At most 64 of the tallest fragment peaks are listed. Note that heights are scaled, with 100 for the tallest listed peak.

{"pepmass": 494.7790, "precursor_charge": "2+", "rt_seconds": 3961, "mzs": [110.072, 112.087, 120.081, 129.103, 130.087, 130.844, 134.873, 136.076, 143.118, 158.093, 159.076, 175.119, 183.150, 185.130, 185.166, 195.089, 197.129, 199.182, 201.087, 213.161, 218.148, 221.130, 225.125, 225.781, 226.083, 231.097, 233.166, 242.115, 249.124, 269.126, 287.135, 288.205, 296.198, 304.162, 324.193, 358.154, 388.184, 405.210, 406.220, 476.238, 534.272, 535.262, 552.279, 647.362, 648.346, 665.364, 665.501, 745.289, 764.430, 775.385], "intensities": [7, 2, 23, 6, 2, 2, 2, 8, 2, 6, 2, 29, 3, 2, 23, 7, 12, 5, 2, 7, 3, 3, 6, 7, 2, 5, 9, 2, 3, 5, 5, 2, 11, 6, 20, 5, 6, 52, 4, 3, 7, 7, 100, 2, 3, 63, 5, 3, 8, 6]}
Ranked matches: {"[Gln->pyro-Glu]-QLVLFTER": 0.99}
Formula: C46H73N11O13
Calculated monoisotopic mass: 987.5389 Da
Matched intensity: 77%
Bond coverage: 6 of 7
Neutral mass: 987.543 Da
Stretches of unproven order: Q1-L2
Ions assigned: 175.119 y1 +R, 304.162 y2 +E, 405.210 y3 +T, 552.279 y4 +F, 665.364 y5 +L, 764.430 y6 +V, 225.125 b2 +[Gln->pyro-Glu]-QL, 324.193 b3 +V, 158.093 y1-NH3, 287.135 y2-NH3, 388.184 y3-NH3, 534.272 y4-H2O, 197.129 a2, 296.198 a3, 185.166 int(LV-CO), 213.161 int(LV), 221.130 int(FT-CO), 231.097 int(TE), 249.124 int(FT), 112.087 imm(R-NH3), 120.081 imm(F)

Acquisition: Protease: trypsin. Fragmentation | HCD.